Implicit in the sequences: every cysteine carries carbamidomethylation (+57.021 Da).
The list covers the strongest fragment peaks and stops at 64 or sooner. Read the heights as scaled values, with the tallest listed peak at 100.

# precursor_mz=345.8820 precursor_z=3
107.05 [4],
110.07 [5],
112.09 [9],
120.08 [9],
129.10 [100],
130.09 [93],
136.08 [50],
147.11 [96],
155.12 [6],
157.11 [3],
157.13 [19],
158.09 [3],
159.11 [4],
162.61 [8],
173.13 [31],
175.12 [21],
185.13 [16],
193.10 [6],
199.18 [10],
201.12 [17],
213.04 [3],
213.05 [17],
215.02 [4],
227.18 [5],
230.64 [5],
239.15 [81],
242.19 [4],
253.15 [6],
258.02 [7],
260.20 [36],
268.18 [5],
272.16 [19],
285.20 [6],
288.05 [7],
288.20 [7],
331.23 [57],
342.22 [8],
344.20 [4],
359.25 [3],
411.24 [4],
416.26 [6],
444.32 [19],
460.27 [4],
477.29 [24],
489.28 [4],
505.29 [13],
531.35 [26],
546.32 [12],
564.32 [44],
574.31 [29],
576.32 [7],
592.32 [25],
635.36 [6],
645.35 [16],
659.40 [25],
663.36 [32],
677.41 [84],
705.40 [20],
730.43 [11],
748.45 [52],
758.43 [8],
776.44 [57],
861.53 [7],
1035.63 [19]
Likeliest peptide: RKGYSIALK 0.99
Explained intensity: 75%
Bonds covered: 7 of 8
Measured neutral mass: 1034.624 Da
Stretches of unproven order: R1-K2
Fragment annotation: 129.10 (y_1-H2O); 147.11 (y_1); 130.09 (y_1-NH3); 677.41 (a_6); 776.44 (b_7); 331.23 (y_3); 748.45 (a_7); 136.08 (immonium Y); 564.32 (a_5); 260.20 (y_2); 173.13 (internal SI-CO); 574.31 (b_5-H2O); 531.35 (y_5); 592.32 (b_5); 477.29 (a_4); 705.40 (b_6); 1035.63 (prec); 272.16 (internal SIA); 444.32 (y_4); 157.13 (internal IA-CO); 201.12 (internal SI); 185.13 (internal IA); 505.29 (b_4); 112.09 (immonium R-NH3); 162.61 (b_3-H2O++); 342.22 (b_3); 758.43 (b_7-H2O); 285.20 (b_2); 253.15 (b_4++); 268.18 (b_2-NH3); 242.19 (y_2-H2O); 344.20 (b_6-H2O++)

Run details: The sample under study is from Nicotiana benthamiana. The sample: material: leaf; extract: streptavidin-enriched biotinylated proteins; treatment: biotin labelling; method: Q Exactive HF, top7; pooled peak list. Enzymatic digestion was performed using trypsin. Fragment m/z values are singly charged equivalents where a charge could be assigned, and as recorded otherwise.